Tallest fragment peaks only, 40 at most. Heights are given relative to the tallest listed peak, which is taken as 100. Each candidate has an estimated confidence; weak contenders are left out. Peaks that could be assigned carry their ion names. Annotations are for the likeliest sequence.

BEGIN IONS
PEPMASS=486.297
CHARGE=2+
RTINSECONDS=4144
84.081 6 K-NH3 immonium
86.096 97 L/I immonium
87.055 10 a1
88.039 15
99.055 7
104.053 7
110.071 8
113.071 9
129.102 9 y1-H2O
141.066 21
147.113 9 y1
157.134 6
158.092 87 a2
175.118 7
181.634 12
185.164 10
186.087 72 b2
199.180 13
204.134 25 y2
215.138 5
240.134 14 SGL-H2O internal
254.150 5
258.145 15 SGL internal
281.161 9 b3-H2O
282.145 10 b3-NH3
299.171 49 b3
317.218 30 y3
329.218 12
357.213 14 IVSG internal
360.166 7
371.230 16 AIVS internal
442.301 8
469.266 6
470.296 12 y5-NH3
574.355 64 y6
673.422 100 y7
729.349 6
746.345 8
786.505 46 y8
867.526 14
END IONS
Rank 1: NAIVSGLLGK
Estimated confidence: confident, 99%
Runners-up: none
Mods: none
Chemical formula: C43H78N12O13
Calculated monoisotopic mass: 970.5811 Da
Share of listed intensity explained: 79%
Cleavages seen: 6 of 9

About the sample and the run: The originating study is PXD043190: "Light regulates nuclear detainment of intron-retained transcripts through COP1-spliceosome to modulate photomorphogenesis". Organism of origin: Arabidopsis thaliana. Conditions of this sample: genotype: DCS2 overexpression (YFP tag); treatment: immunoprecipitation bait DCS2 (YFP tag). The protease used was trypsin. Acquisition: HCD on Orbitrap Fusion.